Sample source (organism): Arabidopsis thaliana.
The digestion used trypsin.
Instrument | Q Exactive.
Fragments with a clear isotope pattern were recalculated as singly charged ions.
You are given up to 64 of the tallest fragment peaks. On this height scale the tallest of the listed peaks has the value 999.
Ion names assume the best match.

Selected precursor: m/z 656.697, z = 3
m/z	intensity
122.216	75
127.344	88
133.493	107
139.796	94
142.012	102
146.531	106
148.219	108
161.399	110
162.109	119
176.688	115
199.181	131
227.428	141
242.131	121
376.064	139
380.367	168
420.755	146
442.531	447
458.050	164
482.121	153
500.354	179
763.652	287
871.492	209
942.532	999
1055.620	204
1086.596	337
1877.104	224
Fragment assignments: 500.354: y4, 871.492: y7, 942.532: y8, 1055.620: y9
Putative IDs:
- ESELIQNVLANQEVILR: 90%
PTMs: none; Elemental formula: C85H146N24O29; Precursor neutral mass: 1967.069 Da